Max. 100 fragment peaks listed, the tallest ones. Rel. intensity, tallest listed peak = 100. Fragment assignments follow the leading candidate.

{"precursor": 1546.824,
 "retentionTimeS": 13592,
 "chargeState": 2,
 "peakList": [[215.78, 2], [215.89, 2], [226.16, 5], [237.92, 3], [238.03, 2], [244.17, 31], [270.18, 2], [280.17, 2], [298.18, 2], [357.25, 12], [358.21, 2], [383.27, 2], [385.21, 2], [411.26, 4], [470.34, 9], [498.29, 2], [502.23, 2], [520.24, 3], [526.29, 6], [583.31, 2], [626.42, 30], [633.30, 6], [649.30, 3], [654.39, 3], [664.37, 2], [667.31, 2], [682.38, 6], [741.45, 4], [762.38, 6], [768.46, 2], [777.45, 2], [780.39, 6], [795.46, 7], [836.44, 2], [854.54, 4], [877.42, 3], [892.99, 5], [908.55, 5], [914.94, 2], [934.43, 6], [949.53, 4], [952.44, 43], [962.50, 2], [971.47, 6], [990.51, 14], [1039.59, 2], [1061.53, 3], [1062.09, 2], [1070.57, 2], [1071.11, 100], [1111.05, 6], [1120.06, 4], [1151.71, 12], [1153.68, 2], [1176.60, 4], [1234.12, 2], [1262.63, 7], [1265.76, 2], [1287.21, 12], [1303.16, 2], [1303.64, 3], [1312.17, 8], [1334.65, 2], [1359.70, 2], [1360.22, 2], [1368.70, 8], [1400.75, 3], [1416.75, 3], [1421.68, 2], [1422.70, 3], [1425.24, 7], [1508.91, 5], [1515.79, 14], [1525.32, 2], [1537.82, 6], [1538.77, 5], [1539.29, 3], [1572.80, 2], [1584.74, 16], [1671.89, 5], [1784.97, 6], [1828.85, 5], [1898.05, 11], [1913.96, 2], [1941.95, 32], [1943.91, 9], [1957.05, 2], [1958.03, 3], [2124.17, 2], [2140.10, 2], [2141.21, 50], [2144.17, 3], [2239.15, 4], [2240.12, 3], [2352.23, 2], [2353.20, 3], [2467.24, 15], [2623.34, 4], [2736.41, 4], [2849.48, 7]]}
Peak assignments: y2 at 244.17; y3 at 357.25; y4 at 470.34; y6 at 626.42; y7 at 741.45; y8 at 854.54; y11 at 1151.71; y14 at 1508.91; y19 at 2141.21; y19(2+) at 1071.11; y23(2+) at 1287.21; b5 at 520.24; b6 at 667.31; b7 at 780.39; b9 at 952.44; b12 at 1334.65; b13 at 1421.68; b14 at 1584.74; b16 at 1828.85; b16(2+) at 914.94; b17 at 1941.95; b17(2+) at 971.47; b20(2+) at 1120.06; b21 at 2352.23; b21(2+) at 1176.60; b22 at 2467.24; b22(2+) at 1234.12; b23(2+) at 1262.63; b24 at 2623.34; b24(2+) at 1312.17; b25 at 2736.41; b25(2+) at 1368.70; b26 at 2849.48; b26(2+) at 1425.24; y2-18 at 226.16; y19-17 at 2124.17; y19-18(2+) at 1062.09; b5-18 at 502.23; b6-18 at 649.30; b7-18 at 762.38; b9-18 at 934.43; b19-18(2+) at 1061.53; b20-18(2+) at 1111.05; b24-18(2+) at 1303.16; b24-17(2+) at 1303.64; b25-18(2+) at 1359.70; b26-17(2+) at 1416.75; precursor-18(2+) at 1537.82; GVL internal at 270.18; PTV-18 internal at 280.17; PTV internal at 298.18; PFL internal at 358.21; GVLL internal at 383.27; VIDG internal at 385.21; LPTV internal at 411.26; PTVID internal at 526.29; PTVIDG internal at 583.31; PRESY internal at 633.30
Shortlist:
- FGTVDFLGDPRESYPFLPTVIDGVLLPK - 0.99
PTMs: none | Bonds covered: 16 of 27 | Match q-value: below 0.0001 | Protein match: Liver carboxylesterase 1 (Ces1, Q8VCC2) | Location: 302-329 | Protein's organism: Mus musculus | Precursor neutral mass: 3091.633 Da | Order taken from the database: F1-D5, G8-D9, P10-E12, P15-F16, P18-V20, P27-K28

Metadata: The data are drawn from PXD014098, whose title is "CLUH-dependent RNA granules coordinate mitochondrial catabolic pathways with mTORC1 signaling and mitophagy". The sample material stems from Mus musculus. Recorded for this sample: material: primary hepatocytes; genotype: liver-specific Cluh knockout. Proteins were proteolysed with trypsin. Instrument = Q Exactive; fragmentation = HCD.